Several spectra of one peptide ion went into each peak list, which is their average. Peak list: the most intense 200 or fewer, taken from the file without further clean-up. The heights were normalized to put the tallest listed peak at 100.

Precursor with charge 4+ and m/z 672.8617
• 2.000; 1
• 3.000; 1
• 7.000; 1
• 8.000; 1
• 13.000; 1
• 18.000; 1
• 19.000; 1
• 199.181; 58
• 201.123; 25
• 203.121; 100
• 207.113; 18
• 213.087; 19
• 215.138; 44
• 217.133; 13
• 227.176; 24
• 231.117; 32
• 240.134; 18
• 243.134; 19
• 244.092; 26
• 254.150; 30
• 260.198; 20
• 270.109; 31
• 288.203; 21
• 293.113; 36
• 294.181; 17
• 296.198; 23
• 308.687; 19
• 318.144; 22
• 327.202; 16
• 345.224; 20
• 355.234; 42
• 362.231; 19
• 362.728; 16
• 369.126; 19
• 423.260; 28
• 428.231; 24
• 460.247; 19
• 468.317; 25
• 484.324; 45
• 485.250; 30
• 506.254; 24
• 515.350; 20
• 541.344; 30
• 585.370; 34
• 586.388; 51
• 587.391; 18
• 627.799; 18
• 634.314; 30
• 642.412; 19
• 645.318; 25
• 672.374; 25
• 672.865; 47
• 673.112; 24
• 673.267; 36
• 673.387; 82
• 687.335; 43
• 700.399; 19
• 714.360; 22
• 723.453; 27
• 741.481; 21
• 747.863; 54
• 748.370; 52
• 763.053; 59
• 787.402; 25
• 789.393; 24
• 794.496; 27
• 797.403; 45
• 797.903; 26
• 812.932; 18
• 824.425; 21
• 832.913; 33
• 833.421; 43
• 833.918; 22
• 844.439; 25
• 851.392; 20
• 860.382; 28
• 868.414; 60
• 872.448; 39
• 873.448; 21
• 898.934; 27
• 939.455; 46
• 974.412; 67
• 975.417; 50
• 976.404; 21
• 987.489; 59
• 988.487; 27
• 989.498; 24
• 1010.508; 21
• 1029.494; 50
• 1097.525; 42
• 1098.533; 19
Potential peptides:
- NVRTENVSEHSLQVAMVAHALAAIK, probability 0.90
Chemical formula: C115H194N36O36S
Calculated mass: 2687.4177 Da
From protein: 5'-deoxynucleotidase YfbR (yfbR, P76491)
Organism: Escherichia coli
Peak assignments: 763.053 b21^3+, 747.863 b13^2+, 748.370 b13^2+ isotope, 586.388 y6, 1029.494 b9, 672.865 precursor^4+, 939.455 b17-NH3^2+, 797.403 b14^2+, 833.421 b15^2+ isotope, 832.913 b15^2+, 794.496 y8, 723.453 y7, 797.903 b14^2+ isotope, 673.112 precursor^4+ isotope, 506.254 b9-H2O^2+, 833.918 b15^2+ 2nd isotope, 714.360 b6, 824.425 b15-NH3^2+, 260.198 y2, 515.350 y5, 362.231 y7^2+, 587.391 y6 isotope, 327.202 internal ALAA, 362.728 y7^2+ isotope

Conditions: Organism(s): Escherichia coli. Fragmented by HCD.